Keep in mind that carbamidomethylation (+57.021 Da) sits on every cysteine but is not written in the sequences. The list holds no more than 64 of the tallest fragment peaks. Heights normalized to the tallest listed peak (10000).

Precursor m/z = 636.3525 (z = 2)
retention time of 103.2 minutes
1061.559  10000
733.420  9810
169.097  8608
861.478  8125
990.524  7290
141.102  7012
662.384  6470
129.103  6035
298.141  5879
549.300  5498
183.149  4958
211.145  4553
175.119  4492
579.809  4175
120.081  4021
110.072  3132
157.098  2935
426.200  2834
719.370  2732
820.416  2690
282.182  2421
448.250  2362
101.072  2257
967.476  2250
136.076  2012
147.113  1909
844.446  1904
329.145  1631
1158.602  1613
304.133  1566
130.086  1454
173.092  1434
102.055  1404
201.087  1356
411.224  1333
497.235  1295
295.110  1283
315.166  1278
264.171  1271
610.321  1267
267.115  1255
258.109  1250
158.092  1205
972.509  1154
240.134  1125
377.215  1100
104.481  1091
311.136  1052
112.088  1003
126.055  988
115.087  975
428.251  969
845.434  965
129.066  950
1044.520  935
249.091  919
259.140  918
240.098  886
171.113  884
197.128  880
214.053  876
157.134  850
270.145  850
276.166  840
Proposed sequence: LPAEQALTATTR (firm, 99%)
Modified residues: none; Chemical formula: C54H94N16O19; Mass error: +1.8 ppm; Intensity explained: 72%; Protein: TIM-barrel signal transduction protein (L490_3127, A0ABR4RAB2); Protein positions: 258-269; Organism: Bordetella bronchiseptica; Measured neutral mass: 1270.690 Da; Stretches of unproven order: none
Annotation:
101.072 → immonium Q
102.055 → immonium E
112.088 → immonium R-NH3
141.102 → PA-CO internal
158.092 → y1-NH3
169.097 → PA internal
173.092 → TA internal
175.119 → y1
183.149 → a2
201.087 → AE internal
211.145 → b2
240.098 → EQ-H2O internal
258.109 → EQ internal
259.140 → y2-NH3
264.171 → b3-H2O
276.166 → y2
282.182 → b3
298.141 → PAE internal
311.136 → AEQ-H2O internal
329.145 → AEQ internal
377.215 → y3
411.224 → b4
426.200 → PAEQ internal
448.250 → y4
497.235 → PAEQA internal
549.300 → y5
579.809 → y11^2
610.321 → b6
662.384 → y6
733.420 → y7
844.446 → y8-NH3
861.478 → y8
972.509 → y9-H2O
990.524 → y9
1061.559 → y10
1158.602 → y11

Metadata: Sample from Bordetella bronchiseptica. The sample: material: cells; medium: Stainer-Scholte medium. The protein sample was treated with trypsin for digestion. MS used: Q Exactive.